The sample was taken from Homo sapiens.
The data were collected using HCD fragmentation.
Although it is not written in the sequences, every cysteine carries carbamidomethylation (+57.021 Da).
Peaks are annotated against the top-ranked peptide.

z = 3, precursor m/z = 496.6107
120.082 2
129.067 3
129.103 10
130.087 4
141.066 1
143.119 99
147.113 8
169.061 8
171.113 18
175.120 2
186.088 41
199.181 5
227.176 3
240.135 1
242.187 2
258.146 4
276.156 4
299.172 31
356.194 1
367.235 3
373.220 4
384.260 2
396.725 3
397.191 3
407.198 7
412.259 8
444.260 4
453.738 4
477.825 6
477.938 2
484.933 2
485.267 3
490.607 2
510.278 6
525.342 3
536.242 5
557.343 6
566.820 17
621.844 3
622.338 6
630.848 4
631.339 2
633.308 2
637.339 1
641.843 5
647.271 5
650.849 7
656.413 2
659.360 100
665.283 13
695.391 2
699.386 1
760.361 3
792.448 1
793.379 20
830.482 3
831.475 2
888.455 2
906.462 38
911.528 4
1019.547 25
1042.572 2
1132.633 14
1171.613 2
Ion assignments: 147.113 [y1 +K] | 276.156 [y2 +E] | 407.198 [y3 +M] | 536.242 [y4 +E] | 665.283 [y5 +E] | 793.379 [y6 +K] | 397.191 [y6^2] | 906.462 [y7 +L] | 453.738 [y7^2] | 1019.547 [y8 +I] | 510.278 [y8^2] | 1132.633 [y9 +L] | 566.820 [y9^2] | 630.848 [y10^2 +Q] | 659.360 [y11^2 +G] | 171.113 [b2 +GL] | 356.194 [b4 +GQ] | 129.103 [y1-H2O] | 130.087 [y1-NH3] | 258.146 [y2-H2O] | 647.271 [y5-H2O] | 888.455 [y7-H2O] | 621.844 [y10-H2O^2] | 622.338 [y10-NH3^2] | 650.849 [y11-NH3^2] | 143.119 [a2] | 490.607 [precursor-H2O^3] | 186.088 [int. GQ] | 199.181 [int. LI-CO] | 227.176 [int. LI] | 242.187 [int. LK] | 299.172 [int. LGQ] | 412.259 [int. LGQL]
Interpretation: GLGQLILKEEMEK
Match probability: 99%
Mods: none; Chemical formula: C65H114N16O21S; Error: +2.5 ppm; Matched intensity: 85%; Cleavages seen: 11 of 12; Taxon: Homo sapiens; Neutral mass: 1486.810 Da; Residues the ladder does not order: G1-L2